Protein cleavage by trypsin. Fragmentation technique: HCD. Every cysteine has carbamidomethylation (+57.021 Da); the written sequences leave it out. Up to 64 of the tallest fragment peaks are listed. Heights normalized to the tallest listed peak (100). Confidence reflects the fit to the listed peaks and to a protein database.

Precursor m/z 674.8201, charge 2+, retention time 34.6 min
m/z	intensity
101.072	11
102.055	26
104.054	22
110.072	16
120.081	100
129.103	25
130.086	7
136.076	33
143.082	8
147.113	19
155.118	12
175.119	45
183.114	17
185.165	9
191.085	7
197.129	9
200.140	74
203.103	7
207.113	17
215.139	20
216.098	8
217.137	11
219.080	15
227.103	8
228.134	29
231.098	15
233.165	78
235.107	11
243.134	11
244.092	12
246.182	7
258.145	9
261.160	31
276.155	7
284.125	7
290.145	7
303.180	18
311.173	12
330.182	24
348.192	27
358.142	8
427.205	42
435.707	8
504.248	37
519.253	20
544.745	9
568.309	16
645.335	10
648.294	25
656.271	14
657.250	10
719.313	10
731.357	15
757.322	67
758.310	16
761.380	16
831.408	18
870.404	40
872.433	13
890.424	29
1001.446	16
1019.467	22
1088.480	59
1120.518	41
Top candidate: LFSMITNDHDR, firm
Mods: none | Molecular formula: C57H89N17O19S | Calculated mass: 1347.6241 Da | Cleavages seen: 8 of 10 | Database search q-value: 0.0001
Assignments:
- 175.119: y1
- 290.145: y2
- 427.205: y3
- 656.271: y5
- 757.322: y6
- 870.404: y7
- 435.707: y7++
- 1001.446: y8
- 1088.480: y9
- 544.745: y9++
- 261.160: b2
- 348.192: b3
- 330.182: b3-H2O
- 233.165: a2
- 191.085: internal SM-CO
- 197.129: internal IT-H2O
- 207.113: internal FS-CO
- 215.139: internal IT
- 216.098: internal TN
- 219.080: internal SM
- 235.107: internal FS
- 104.054: imm(M)
- 110.072: imm(H)
- 120.081: imm(F)